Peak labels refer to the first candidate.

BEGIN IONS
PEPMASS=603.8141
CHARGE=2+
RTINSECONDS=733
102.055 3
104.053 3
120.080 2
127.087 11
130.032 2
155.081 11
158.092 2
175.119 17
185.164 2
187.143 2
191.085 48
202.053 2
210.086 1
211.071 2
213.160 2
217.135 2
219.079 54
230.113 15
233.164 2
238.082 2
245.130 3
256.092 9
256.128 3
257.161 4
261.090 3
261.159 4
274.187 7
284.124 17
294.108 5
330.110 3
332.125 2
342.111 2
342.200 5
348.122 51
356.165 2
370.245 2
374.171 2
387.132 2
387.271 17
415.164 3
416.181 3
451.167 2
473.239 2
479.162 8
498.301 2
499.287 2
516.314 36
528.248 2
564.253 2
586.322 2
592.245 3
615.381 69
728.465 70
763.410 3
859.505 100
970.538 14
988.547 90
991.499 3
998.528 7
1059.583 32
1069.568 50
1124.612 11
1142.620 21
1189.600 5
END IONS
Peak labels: 102.055 (immonium E) | 104.053 (immonium M) | 155.081 (b2-CH4SO) | 158.092 (y1-NH3) | 175.119 (y1) | 185.164 (int(LV-CO)) | 191.085 (a2) | 213.160 (int(LV)) | 217.135 (int(ML-CO)) | 219.079 (b2) | 245.130 (int(ML)) | 257.161 (y2-NH3) | 261.090 (int(EM)) | 274.187 (y2) | 284.124 (b3-CH4SO) | 330.110 (b3-H2O) | 332.125 (int(AEM)) | 342.200 (int(LVE)) | 348.122 (b3) | 356.165 (int(EML-H2O)) | 370.245 (y3-NH3) | 374.171 (int(EML)) | 387.271 (y3) | 415.164 (b4-CH4SO) | 451.167 (a4) | 473.239 (int(EMLV)) | 479.162 (b4) | 498.301 (y4-H2O) | 499.287 (y4-NH3) | 516.314 (y4) | 528.248 (b5-CH4SO) | 564.253 (a5) | 592.245 (b5) | 615.381 (y5) | 728.465 (y6) | 859.505 (y7) | 970.538 (y8-H2O) | 988.547 (y8) | 1059.583 (y9)
Sequences that fit:
1. M[+15.9949]AEMLVELVR (confidence 99%)
Modifications: oxidation on M1
Theoretical neutral mass: 1205.6148 Da
Precursor error: -1.0 ppm
Share of listed intensity explained: 80%
Bond coverage: 9 of 9
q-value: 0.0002
Observed mass: 1205.614 Da
Order not shown by the fragments: none

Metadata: Digestion protease: trypsin. For these measurements the instrument was Orbitrap Fusion Lumos.